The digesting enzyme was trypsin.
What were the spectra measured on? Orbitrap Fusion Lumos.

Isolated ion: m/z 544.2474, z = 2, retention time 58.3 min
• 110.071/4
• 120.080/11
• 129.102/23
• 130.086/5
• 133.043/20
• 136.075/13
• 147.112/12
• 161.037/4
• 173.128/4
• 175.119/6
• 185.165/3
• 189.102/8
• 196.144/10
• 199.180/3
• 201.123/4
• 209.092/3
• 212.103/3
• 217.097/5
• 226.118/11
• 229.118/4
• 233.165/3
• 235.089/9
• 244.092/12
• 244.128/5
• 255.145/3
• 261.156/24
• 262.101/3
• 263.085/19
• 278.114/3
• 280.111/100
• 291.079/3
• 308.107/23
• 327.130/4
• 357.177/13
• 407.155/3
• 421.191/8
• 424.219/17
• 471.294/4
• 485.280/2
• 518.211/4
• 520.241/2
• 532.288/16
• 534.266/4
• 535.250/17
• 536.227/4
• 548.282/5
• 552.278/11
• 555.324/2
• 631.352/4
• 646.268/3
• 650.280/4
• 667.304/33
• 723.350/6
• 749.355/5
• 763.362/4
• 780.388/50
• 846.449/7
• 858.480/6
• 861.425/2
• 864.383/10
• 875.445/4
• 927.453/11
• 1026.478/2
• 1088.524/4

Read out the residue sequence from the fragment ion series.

The neutral mass calculated from the precursor m/z 544.2474 and charge 2+ is 1086.480 Da.

Beginning at water plus a proton (19.018), read the y ions from the C-terminus:
y1 147.112: +128.094 = K
y2 261.156: +114.044 = N
y3 424.219: +163.063 = Y
y4 552.278: +128.059 = Q
y5 667.304: +115.026 = D
y6 780.388: +113.084 = L/I
y7 927.453: +147.065 = F
Step from the final y ion to the whole peptide (MH+): 160.03 = C(+57.02)

b ions in order from the N-terminus, measured from a proton (1.007):
b2 308.107: +307.100 = possibly C(+57.02) + F
b3 421.191: +113.084 = L/I

Peptide matched to the spectrum: C(+57.02)FLDQYNK, computed mass 1086.480 Da. The masses do not tell L from I, so that choice is not read from the ladders.

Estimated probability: 99%
Peak annotations:
280.111  a2
780.388  y6
667.304  y5
261.156  y2
308.107  b2
129.102  y1-H2O
133.043  a1
424.219  y3
136.075  imm. Y
357.177  int(LDQ)
244.092  int(DQ)
147.112  y1
927.453  y7
120.080  imm. F
552.278  y4
421.191  b3
244.128  y2-NH3
130.086  y1-NH3
650.280  y5-NH3
534.266  y4-H2O
763.362  y6-NH3
518.211  b4-H2O
229.118  int(LD)
201.123  int(LD-CO)
407.155  int(DQY)
646.268  b5-H2O
278.114  int(YN)
520.241  int(LDQY)